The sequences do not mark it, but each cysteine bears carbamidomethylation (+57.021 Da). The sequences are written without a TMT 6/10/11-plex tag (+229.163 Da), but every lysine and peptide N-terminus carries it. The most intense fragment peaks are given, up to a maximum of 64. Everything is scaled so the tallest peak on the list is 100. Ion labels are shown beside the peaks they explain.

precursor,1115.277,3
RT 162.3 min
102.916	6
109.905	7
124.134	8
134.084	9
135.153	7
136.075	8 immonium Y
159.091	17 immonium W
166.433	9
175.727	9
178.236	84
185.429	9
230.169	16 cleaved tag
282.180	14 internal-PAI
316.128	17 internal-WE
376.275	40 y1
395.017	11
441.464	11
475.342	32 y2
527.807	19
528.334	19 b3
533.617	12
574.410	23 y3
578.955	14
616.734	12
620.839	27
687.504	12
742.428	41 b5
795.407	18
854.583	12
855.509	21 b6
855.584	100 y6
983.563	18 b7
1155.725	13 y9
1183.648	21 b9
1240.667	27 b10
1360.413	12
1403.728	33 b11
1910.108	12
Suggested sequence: AQVVDLQAEGYWEELLDTAQPAIVVK
Assignment confidence: 99%
Molecular formula: C147[13C]8H245N33[15N]2O46 | Monoisotopic mass: 3342.8117 Da | Cleavages seen: 12 of 25 | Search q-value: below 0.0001 | Protein: F-box protein 2 (FBXO2, A0ABI8ALC5) | Residues: 220-245 | Organism: Felis catus | Observed mass: 3342.809 Da

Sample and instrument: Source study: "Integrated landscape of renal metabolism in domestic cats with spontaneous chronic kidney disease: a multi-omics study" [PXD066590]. The sample originates from Felis catus. Sample conditions: material: kidney cortex. Protease used: trypsin. Acquired on Orbitrap Fusion Lumos.